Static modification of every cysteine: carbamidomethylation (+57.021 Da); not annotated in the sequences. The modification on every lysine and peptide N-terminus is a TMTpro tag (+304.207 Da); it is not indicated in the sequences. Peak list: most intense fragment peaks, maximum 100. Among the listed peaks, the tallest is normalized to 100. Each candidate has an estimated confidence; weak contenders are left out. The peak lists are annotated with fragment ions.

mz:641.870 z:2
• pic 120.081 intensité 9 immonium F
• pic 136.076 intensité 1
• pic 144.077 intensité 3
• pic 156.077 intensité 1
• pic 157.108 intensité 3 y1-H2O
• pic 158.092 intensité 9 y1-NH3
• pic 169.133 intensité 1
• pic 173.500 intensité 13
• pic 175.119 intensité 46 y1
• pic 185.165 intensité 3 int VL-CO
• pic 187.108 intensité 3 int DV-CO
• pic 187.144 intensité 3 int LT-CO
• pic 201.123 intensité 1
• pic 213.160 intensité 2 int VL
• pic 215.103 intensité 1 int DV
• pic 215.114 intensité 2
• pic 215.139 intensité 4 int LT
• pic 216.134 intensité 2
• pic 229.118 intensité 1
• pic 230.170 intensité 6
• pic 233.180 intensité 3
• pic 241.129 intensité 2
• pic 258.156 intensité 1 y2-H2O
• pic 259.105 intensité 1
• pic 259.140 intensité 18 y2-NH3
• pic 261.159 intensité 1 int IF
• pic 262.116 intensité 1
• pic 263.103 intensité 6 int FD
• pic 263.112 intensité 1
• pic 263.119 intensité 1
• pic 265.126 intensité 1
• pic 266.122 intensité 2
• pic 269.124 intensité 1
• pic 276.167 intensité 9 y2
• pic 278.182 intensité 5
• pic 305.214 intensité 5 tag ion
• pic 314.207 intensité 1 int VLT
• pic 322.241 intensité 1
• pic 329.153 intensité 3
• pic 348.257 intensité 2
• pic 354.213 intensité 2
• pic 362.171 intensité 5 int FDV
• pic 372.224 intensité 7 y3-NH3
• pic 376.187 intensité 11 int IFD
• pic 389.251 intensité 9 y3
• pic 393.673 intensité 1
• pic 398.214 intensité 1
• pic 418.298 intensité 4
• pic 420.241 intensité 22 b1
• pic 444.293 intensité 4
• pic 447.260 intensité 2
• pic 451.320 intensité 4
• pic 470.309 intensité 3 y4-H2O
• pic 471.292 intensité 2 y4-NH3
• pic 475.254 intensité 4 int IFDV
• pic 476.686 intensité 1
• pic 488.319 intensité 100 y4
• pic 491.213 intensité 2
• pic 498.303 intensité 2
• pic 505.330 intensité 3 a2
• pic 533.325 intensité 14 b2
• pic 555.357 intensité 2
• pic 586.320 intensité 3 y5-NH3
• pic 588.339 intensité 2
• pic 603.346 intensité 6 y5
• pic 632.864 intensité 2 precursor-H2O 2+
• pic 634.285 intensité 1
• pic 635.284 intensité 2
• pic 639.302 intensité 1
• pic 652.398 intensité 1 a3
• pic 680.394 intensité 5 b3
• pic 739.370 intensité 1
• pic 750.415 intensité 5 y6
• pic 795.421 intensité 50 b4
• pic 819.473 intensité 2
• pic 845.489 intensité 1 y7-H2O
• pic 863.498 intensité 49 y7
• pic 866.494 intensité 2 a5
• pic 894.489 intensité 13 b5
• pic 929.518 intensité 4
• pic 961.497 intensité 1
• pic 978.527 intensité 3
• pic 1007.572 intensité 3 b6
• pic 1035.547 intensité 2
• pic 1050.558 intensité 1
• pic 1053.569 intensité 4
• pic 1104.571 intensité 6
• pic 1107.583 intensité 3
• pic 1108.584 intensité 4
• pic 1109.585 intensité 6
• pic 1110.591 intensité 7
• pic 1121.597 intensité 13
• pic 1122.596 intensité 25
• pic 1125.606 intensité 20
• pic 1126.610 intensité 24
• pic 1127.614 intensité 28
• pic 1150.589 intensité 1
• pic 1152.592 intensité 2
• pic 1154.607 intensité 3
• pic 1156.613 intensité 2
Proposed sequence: DIFDVLTR
Estimated confidence: near certain
Modifications: only the fixed ones; Theoretical neutral mass: 1281.7253 Da; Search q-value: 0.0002; Protein match: Myotubularin (Mtm1, Q6AXQ4); Neutral mass: 1281.725 Da

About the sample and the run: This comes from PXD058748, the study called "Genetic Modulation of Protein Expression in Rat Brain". Sample from Rattus norvegicus. Recorded for this sample: material: whole brain. Enzyme used for proteolysis: trypsin. The fragmentation method was HCD, and the measurements were made on Orbitrap Fusion.